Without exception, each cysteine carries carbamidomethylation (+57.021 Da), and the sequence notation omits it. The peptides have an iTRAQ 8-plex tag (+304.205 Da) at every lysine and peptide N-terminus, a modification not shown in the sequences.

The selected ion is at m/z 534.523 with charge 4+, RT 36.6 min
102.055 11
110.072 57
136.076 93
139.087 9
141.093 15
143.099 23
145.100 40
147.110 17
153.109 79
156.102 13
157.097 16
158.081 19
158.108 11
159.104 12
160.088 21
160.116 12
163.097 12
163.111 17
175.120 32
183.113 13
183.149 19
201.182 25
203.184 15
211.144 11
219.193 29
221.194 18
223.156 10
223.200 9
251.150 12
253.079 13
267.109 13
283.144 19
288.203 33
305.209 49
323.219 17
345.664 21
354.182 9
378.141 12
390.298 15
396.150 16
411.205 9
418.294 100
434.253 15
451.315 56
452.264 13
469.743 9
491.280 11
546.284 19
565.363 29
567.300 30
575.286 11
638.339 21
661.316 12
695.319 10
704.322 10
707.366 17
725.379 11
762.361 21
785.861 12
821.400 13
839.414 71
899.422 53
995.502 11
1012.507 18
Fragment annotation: y1 = 175.120 | y2 = 288.203 | y4 = 546.284 | y5 = 661.316 | y6 = 762.361 | y7 = 899.422 | y8 = 1012.507 | y9(2+) = 575.286 | y11(2+) = 704.322 | y12(2+) = 785.861 | b1 = 418.294 | b2 = 565.363 | y11-H2O(2+) = 695.319 | a1 = 390.298 | EEH-H2O internal = 378.141 | EEH internal = 396.150 | imm. E = 102.055 | imm. H = 110.072 | imm. Y = 136.076
Possible sequences: {"IFYEEHIHTDEEIR": "confident"}
Modified residues: only the fixed ones
Elemental formula: C89[13C]7H143N24[15N]O30
Theoretical neutral mass: 2134.0638 Da

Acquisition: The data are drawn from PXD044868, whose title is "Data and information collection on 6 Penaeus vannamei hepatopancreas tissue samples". Source organism: Penaeus vannamei. Sample details: material: hepatopancreas; treatment: white spot syndrome virus infection; time: 12 h post infection. Protease: trypsin. The instrument was Q Exactive HF.